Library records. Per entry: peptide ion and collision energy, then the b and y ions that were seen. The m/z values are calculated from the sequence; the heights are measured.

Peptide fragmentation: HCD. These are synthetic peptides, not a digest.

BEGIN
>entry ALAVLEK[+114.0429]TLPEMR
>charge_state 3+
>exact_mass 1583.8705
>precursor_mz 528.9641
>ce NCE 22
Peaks
175.119|7 = y(1)
185.128|24 = b(2)
256.166|14 = b(3)
266.631|16 = y(4)++
306.159|4 = y(2)
323.173|2 = y(5)++
355.234|9 = b(4)
420.253|3 = b(7)++
468.318|6 = b(5)
470.777|2 = b(8)++
494.766|5 = y(7)++
527.319|5 = b(9)++
532.255|98 = y(4)
597.361|5 = b(6)
615.829|37 = y(9)++
645.339|7 = y(5)
665.363|24 = y(10)++
700.882|100 = y(11)++
746.387|7 = y(6)
757.424|2 = y(12)++
940.546|9 = b(8)
1053.630|5 = b(9)
END

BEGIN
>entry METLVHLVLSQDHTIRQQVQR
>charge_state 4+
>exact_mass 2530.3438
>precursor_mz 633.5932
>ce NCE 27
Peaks
261.090|36 = b(2)
362.138|12 = b(3)
389.223|4 = y(9)+++
412.720|4 = b(7)++
499.262|4 = y(12)+++
514.802|4 = y(8)++
536.957|8 = y(13)+++
583.331|24 = y(9)++
607.674|8 = y(15)+++
625.337|8 = b(16)+++
640.845|12 = y(10)++
653.361|56 = y(16)+++
686.384|28 = y(17)+++
704.874|8 = y(11)++
711.349|4 = b(6)
724.078|16 = y(18)+++
748.390|28 = y(12)++
757.761|100 = y(19)+++
800.775|60 = y(20)+++
804.932|36 = y(13)++
854.466|32 = y(14)++
911.008|20 = y(15)++
979.538|8 = y(16)++
END

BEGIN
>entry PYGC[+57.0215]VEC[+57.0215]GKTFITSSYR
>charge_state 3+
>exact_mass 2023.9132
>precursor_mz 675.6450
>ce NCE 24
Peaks
175.119|3 = y(1)
261.123|24 = b(2)
318.145|7 = b(3)
425.214|2 = y(3)
478.175|7 = b(4)
487.751|1 = y(8)++
512.246|10 = y(4)
551.798|2 = y(9)++
576.744|10 = b(10)++
577.244|13 = b(5)
580.309|3 = y(10)++
613.294|35 = y(5)
650.278|9 = b(11)++
660.324|15 = y(11)++
706.286|9 = b(6)
706.820|4 = b(12)++
724.846|11 = y(12)++
726.378|21 = y(6)
757.344|2 = b(13)++
774.380|10 = y(13)++
854.395|10 = y(14)++
866.317|5 = b(7)
873.446|17 = y(7)
882.906|100 = y(15)++
923.339|3 = b(8)
964.438|48 = y(16)++
974.494|18 = y(8)
1051.434|6 = b(9)
1159.611|3 = y(10)
1319.641|2 = y(11)
END

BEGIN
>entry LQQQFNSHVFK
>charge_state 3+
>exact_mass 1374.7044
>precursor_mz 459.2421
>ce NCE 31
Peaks
147.113|53 = y(1)
197.128|6 = y(3)++
242.150|66 = b(2)
265.658|6 = y(4)++
294.181|100 = y(2)
309.174|6 = y(5)++
366.195|13 = y(6)++
370.208|8 = b(3)
393.250|39 = y(3)
439.730|27 = y(7)++
498.267|5 = b(4)
503.759|6 = y(8)++
530.309|29 = y(4)
567.788|5 = y(9)++
617.341|52 = y(5)
631.817|2 = y(10)++
731.383|58 = y(6)
878.452|63 = y(7)
1006.510|14 = y(8)
END

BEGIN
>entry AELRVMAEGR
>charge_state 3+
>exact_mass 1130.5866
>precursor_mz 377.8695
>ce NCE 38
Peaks
175.119|50 = y(1)
181.095|1 = y(3)++
201.087|29 = b(2)
232.140|100 = y(2)
235.640|5 = b(4)++
361.183|21 = y(3)
409.719|11 = y(7)++
432.220|53 = y(4)
466.261|70 = y(8)++
470.272|34 = b(4)
530.782|20 = y(9)++
563.261|46 = y(5)
569.341|10 = b(5)
662.329|51 = y(6)
700.381|19 = b(6)
END

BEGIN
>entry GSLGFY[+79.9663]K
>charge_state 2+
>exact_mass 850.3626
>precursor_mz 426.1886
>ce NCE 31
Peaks
145.061|7 = b(2)
147.113|4 = y(1)
354.162|4 = y(5)++
390.142|38 = y(2)
537.211|20 = y(3)
594.232|100 = y(4)
707.316|14 = y(5)
END

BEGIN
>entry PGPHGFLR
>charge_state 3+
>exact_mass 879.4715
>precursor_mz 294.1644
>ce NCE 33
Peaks
155.081|20 = b(2)
175.119|53 = y(1)
195.100|6 = b(4)++
288.203|23 = y(2)
315.180|33 = y(5)++
363.706|2 = y(6)++
435.271|14 = y(3)
446.215|2 = b(5)
492.293|100 = y(4)
629.352|46 = y(5)
END